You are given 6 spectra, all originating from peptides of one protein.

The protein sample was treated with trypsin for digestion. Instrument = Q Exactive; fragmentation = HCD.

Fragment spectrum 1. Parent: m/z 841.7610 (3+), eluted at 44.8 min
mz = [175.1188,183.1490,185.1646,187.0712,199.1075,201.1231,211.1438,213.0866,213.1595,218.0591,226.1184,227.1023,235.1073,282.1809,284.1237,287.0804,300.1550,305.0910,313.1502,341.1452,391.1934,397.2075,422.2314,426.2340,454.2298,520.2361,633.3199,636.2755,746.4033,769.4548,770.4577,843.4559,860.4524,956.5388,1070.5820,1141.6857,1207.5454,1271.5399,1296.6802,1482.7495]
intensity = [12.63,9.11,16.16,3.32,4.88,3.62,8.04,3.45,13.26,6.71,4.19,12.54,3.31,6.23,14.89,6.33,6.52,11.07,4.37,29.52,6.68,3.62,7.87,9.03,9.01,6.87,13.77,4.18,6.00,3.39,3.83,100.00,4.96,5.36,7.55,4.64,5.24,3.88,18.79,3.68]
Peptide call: IVFSSTAATYGEPENIPILETDR (0.99)
Fragment matches: 175.1188 -> y1+, 183.1490 -> internal IP-CO, 185.1646 -> a2+, 187.0712 -> internal GE, 199.1075 -> internal EP-CO, 211.1438 -> internal IP, 213.1595 -> b2+, 227.1023 -> internal EP, 235.1073 -> internal FS, 284.1237 -> internal GEP, 341.1452 -> internal PEN, 391.1934 -> y3+, 422.2314 -> y7++, 454.2298 -> internal PENI, 520.2361 -> y4+, 633.3199 -> y5+, 746.4033 -> y6+, 843.4559 -> y7+, 860.4524 -> b9-H2O+, 956.5388 -> y8+, 1070.5820 -> y9+, 1296.6802 -> y11+, 1482.7495 -> y13+

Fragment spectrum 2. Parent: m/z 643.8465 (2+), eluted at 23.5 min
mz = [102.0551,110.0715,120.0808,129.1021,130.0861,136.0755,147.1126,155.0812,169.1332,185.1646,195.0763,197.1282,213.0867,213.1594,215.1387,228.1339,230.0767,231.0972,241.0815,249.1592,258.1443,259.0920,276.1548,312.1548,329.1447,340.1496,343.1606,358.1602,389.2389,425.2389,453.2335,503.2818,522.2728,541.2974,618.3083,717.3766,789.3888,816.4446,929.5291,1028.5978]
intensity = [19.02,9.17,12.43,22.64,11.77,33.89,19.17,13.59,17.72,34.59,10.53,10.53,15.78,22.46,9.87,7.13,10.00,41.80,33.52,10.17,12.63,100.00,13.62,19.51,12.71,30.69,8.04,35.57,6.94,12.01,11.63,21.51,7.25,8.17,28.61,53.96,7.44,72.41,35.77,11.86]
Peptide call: EEVIVVDNLEK (0.99)
Fragment matches: 102.0551 -> a1+, 129.1021 -> y1-H2O+, 130.0861 -> y1-NH3+, 147.1126 -> y1+, 185.1646 -> internal VI-CO, 213.1594 -> internal VI, 228.1339 -> internal NL, 230.0767 -> internal DN, 231.0972 -> a2+, 241.0815 -> b2-H2O+, 258.1443 -> y2-H2O+, 259.0920 -> b2+, 276.1548 -> y2+, 329.1447 -> internal VDN, 340.1496 -> b3-H2O+, 343.1606 -> internal DNL, 358.1602 -> b3+, 389.2389 -> y3+, 453.2335 -> b4-H2O+, 503.2818 -> y4+, 618.3083 -> y5+, 717.3766 -> y6+, 816.4446 -> y7+, 929.5291 -> y8+, 1028.5978 -> y9+

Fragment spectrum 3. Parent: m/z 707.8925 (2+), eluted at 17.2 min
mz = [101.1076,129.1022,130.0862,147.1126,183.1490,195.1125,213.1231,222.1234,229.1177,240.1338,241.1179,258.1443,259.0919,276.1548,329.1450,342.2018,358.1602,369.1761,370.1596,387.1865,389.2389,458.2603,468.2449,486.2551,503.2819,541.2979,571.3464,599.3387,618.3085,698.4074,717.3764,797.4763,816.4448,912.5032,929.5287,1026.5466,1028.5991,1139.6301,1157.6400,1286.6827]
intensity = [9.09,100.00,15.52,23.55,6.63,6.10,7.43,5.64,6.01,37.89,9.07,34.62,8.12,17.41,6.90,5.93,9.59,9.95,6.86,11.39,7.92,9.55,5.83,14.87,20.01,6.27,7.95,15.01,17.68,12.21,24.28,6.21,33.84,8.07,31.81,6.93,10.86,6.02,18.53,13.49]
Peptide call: KEEVIVVDNLEK (0.99)
Fragment matches: 101.1076 -> a1+, 129.1022 -> y1-H2O+, 130.0862 -> y1-NH3+, 147.1126 -> y1+, 229.1177 -> internal EV, 240.1338 -> b2-H2O+, 241.1179 -> b2-NH3+, 258.1443 -> b2+, 259.0919 -> internal EE, 276.1548 -> y2+, 329.1450 -> internal VDN, 342.2018 -> internal EVI, 358.1602 -> internal EEV, 369.1761 -> b3-H2O+, 370.1596 -> b3-NH3+, 387.1865 -> b3+, 389.2389 -> y3+, 458.2603 -> a4+, 468.2449 -> b4-H2O+, 486.2551 -> b4+, 503.2819 -> y4+, 571.3464 -> a5+, 599.3387 -> b5+, 618.3085 -> y5+, 698.4074 -> b6+, 717.3764 -> y6+, 797.4763 -> b7+, 816.4448 -> y7+, 912.5032 -> b8+, 929.5287 -> y8+, 1026.5466 -> b9+, 1028.5991 -> y9+, 1139.6301 -> b10+, 1157.6400 -> y10+, 1286.6827 -> y11+

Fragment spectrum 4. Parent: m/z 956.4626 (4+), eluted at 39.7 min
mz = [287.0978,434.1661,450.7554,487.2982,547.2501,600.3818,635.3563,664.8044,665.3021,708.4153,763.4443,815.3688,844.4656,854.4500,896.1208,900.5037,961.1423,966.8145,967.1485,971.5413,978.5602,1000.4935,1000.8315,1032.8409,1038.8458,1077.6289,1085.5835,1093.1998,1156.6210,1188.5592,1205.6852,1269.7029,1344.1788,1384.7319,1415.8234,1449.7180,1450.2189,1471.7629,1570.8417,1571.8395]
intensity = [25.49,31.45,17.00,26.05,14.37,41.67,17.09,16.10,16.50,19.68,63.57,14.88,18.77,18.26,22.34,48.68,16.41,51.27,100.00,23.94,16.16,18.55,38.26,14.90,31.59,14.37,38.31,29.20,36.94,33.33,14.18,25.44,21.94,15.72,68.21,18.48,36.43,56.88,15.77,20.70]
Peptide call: IFGNDYNTPDGTC(cam)IRDYIHVSDLANAHYLALQR (0.99)
Fragment matches: 287.0978 -> internal GND, 434.1661 -> internal FGND, 450.7554 -> y7++, 487.2982 -> y4+, 547.2501 -> b5+, 600.3818 -> y5+, 635.3563 -> y11++, 763.4443 -> y6+, 854.4500 -> y15++, 896.1208 -> y23+++, 900.5037 -> y7+, 966.8145 -> y25+++, 967.1485 -> y25+++ isotope, 971.5413 -> y8+, 1000.4935 -> y26+++, 1000.8315 -> y26+++ isotope, 1085.5835 -> y9+, 1156.6210 -> y10+, 1269.7029 -> y11+, 1384.7319 -> y12+, 1449.7180 -> y25++, 1450.2189 -> y25++ isotope, 1471.7629 -> y13+, 1570.8417 -> y14+, 1571.8395 -> y14+ isotope

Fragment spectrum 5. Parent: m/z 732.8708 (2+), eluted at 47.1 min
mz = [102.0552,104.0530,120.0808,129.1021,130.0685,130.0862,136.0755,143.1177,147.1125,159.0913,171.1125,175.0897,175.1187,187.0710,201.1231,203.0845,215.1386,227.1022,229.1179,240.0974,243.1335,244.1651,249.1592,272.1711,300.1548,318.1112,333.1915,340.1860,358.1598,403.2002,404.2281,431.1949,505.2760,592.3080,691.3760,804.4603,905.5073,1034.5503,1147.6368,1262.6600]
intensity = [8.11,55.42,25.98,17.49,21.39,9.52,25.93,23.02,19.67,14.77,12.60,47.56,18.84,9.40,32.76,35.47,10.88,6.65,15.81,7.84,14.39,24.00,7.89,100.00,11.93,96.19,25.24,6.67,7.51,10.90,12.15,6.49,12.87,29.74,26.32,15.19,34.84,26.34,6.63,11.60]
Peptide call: MADLETIVSTAWK (0.99)
Fragment matches: 102.0552 -> immonium E, 104.0530 -> immonium M, 129.1021 -> y1-H2O+, 130.0862 -> y1-NH3+, 147.1125 -> y1+, 159.0913 -> immonium W, 175.0897 -> a2+, 187.0710 -> internal AD, 201.1231 -> internal DL-CO, 203.0845 -> b2+, 215.1386 -> internal TI, 229.1179 -> internal DL, 243.1335 -> internal LE, 300.1548 -> internal ADL, 318.1112 -> b3+, 333.1915 -> y2+, 358.1598 -> internal DLE, 403.2002 -> a4+, 404.2281 -> y3+, 431.1949 -> b4+, 505.2760 -> y4+, 592.3080 -> y5+, 691.3760 -> y6+, 804.4603 -> y7+, 905.5073 -> y8+, 1034.5503 -> y9+, 1147.6368 -> y10+, 1262.6600 -> y11+

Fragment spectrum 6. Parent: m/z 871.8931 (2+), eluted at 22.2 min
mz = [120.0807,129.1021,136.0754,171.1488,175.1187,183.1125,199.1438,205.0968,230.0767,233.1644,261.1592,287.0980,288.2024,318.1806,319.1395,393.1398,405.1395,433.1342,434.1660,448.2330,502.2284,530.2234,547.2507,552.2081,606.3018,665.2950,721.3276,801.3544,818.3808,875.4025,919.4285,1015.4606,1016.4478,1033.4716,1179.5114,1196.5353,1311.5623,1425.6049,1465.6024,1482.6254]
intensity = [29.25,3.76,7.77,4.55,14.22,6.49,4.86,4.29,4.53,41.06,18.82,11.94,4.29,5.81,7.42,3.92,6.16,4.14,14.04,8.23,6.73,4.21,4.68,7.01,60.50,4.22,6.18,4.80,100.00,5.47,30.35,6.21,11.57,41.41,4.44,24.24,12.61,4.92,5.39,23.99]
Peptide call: IFGNDYNTPDGTC(cam)IR (0.99)
Fragment matches: 120.0807 -> immonium F, 136.0754 -> immonium Y, 175.1187 -> y1+, 205.0968 -> internal FG, 230.0767 -> internal ND, 233.1644 -> a2+, 261.1592 -> b2+, 287.0980 -> internal GND, 288.2024 -> y2+, 318.1806 -> b3+, 319.1395 -> internal FGN, 393.1398 -> internal NDY, 434.1660 -> internal FGND, 448.2330 -> y3+, 530.2234 -> b5-NH3+, 547.2507 -> b5+, 606.3018 -> y5+, 721.3276 -> y6+, 801.3544 -> y7-NH3+, 818.3808 -> y7+, 919.4285 -> y8+, 1015.4606 -> y9-H2O+, 1016.4478 -> y9-NH3+, 1033.4716 -> y9+, 1179.5114 -> y10-NH3+, 1196.5353 -> y10+, 1311.5623 -> y11+, 1425.6049 -> y12+, 1465.6024 -> y13-NH3+, 1482.6254 -> y13+

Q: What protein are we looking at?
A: UDP-glucose 4-epimerase (Cthe_0186, A3DBU8, Acetivibrio thermocellus).

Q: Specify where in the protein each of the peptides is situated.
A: KEEVIVVDNLEK (49-60), EEVIVVDNLEK (50-60), IVFSSTAATYGEPENIPILETDR (136-158), IFGNDYNTPDGTCIR (231-245), IFGNDYNTPDGTCIRDYIHVSDLANAHYLALQR (231-263), MADLETIVSTAWK (330-342).

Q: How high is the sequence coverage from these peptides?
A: Together they cover 81 out of 354 residues (23%).